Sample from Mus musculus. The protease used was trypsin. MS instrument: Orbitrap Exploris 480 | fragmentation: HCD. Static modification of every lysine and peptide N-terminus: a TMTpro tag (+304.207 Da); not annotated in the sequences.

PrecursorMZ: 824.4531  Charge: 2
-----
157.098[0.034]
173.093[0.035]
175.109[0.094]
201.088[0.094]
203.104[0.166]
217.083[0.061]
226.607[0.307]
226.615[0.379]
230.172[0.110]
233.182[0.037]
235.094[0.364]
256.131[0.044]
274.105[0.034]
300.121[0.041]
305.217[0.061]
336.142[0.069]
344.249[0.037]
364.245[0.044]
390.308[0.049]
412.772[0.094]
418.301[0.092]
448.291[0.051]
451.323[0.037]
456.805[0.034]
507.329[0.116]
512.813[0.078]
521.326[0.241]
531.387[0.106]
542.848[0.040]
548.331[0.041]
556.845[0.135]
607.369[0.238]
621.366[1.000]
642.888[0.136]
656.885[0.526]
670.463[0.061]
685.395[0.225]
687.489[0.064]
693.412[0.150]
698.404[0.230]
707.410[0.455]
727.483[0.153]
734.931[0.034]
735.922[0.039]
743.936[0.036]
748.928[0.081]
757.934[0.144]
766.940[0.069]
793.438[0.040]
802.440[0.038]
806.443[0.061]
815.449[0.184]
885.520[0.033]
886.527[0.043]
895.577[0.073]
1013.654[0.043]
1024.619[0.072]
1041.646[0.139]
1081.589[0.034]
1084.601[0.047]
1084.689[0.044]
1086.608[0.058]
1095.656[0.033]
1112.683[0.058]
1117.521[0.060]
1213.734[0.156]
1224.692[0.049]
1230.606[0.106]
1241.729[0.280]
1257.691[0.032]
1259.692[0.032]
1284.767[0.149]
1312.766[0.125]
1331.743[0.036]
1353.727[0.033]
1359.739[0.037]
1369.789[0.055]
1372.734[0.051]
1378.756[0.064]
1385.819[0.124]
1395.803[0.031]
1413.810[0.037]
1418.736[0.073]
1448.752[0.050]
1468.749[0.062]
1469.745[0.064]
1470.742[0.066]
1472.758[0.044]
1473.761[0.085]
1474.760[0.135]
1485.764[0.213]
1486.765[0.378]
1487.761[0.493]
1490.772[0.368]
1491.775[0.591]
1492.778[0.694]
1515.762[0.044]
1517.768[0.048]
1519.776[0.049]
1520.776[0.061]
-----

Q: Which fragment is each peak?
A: 235.094: y2; 336.142: y3; 1117.521: y11; 1230.606: y12; 418.301: b1; 531.387: b2; 687.489: b3; 456.805: b6++; 1041.646: b7; 521.326: b7++; 1112.683: b8; 556.845: b8++; 1241.729: b9; 621.366: b9++; 1312.766: b10; 656.885: b10++; 1413.810: b11; 707.410: b11++; 757.934: b12++; 217.083: y2-H2O; 670.463: b3-NH3; 727.483: b4-NH3; 895.577: b6-NH3; 448.291: b6-NH3++; 1024.619: b7-NH3; 512.813: b7-NH3++; 1095.656: b8-NH3; 548.331: b8-NH3++; 1224.692: b9-NH3; 1395.803: b11-H2O; 698.404: b11-H2O++; 748.928: b12-H2O++; 390.308: a1; 1013.654: a7; 1084.689: a8; 1213.734: a9; 1284.767: a10; 1385.819: a11; 815.449: precursor-H2O++; 173.093: AT internal; 175.109: TT-CO internal; 201.088: AE internal; 203.104: TT internal; 305.217: whole tag

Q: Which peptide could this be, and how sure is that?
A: LIRGPAEAEATTD (99%)

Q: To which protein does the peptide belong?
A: Twinfilin-1 (Twf1, Q91YR1), residues 338 to 350.

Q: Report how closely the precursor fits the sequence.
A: m/z (calc) = 824.4473; error = +7.1 ppm.

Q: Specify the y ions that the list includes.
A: y2, y3, y11 and y12.